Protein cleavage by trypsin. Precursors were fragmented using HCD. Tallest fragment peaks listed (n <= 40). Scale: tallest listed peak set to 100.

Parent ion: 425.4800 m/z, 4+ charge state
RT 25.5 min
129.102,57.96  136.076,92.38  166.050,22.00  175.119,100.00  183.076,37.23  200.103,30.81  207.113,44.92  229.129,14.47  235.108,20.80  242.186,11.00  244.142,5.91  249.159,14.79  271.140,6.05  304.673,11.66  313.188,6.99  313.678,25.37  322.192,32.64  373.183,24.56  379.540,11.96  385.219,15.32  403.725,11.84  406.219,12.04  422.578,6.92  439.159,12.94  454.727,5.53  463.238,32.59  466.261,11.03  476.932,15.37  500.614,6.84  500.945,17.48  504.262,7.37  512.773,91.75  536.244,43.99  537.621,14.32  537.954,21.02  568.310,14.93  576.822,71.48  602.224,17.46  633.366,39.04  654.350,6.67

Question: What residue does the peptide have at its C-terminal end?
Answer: Arginine, i.e. R.

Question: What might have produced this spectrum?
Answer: AQAYLKVNANSHARR (prob. 0.90)

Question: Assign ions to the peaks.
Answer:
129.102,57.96[?]  136.076,92.38[imm(Y)]  166.050,22.00[?]  175.119,100.00[y_1]  183.076,37.23[b_2-NH3]  200.103,30.81[b_2]  207.113,44.92[internal-AY-CO]  229.129,14.47[?]  235.108,20.80[internal-AY]  242.186,11.00[internal-LK]  244.142,5.91[?]  249.159,14.79[?]  271.140,6.05[b_3]  304.673,11.66[y_5-H2O++]  313.188,6.99[?]  313.678,25.37[y_5++]  322.192,32.64[?]  373.183,24.56[?]  379.540,11.96[?]  385.219,15.32[?]  403.725,11.84[?]  406.219,12.04[y_7++]  422.578,6.92[y_11+++]  439.159,12.94[?]  454.727,5.53[y_8-NH3++]  463.238,32.59[y_8++]  466.261,11.03[?]  476.932,15.37[y_12+++]  500.614,6.84[y_13+++]  500.945,17.48[?]  504.262,7.37[y_9-NH3++]  512.773,91.75[y_9++]  536.244,43.99[?]  537.621,14.32[?]  537.954,21.02[?]  568.310,14.93[y_10-NH3++]  576.822,71.48[y_10++]  602.224,17.46[?]  633.366,39.04[y_11++]  654.350,6.67[?]

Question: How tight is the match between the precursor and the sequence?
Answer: Using the theoretical m/z of 425.4841, one obtains an error of -9.7 ppm.

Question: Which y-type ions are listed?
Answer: y1, y5, y7, y8, y9, y10, y11, y12 and y13.